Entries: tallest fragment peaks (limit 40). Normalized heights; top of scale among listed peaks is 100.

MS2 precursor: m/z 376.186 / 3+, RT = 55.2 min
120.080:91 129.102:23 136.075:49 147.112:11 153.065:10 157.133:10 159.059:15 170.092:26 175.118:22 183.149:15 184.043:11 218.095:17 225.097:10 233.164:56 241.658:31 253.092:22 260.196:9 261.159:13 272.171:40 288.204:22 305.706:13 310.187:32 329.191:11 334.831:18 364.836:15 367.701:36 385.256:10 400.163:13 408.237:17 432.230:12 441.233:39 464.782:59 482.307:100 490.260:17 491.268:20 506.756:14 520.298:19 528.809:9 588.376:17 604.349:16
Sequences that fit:
- NMFDHPIPR: high
PTMs: none | Molecular formula: C50H75N15O13S | Bond coverage: 8 of 8 | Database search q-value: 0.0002 | Neutral mass: 1125.536 Da | Cleavage: one end was not made by the enzyme | Order not fixed by the main ion series: none
Fragment matches:
  120.08 Imm-F
  175.12 y1
  218.10 a2
  225.10 internal-DH-CO
  241.66 y4^2
  253.09 internal-DH
  272.17 y2
  310.19 y5^2
  367.70 y6^2
  385.26 y3
  400.16 internal-FDH
  432.23 y7-H2O^2
  441.23 y7^2
  482.31 y4
  506.76 y8^2

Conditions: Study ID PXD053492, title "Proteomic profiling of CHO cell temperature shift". The biological source of the sample is Cricetulus griseus. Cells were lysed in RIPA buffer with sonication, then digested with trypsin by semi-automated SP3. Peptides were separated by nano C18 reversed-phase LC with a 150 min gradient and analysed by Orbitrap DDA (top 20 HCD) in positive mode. Experimental condition: strain: CHO-K1 (monoclonal antibody producing); material: cells; medium: SFM-II; treatment: temperature shift to 31 °C. The digest was prepared with trypsin. Instrument used: Orbitrap Eclipse. Fragmentation used: HCD.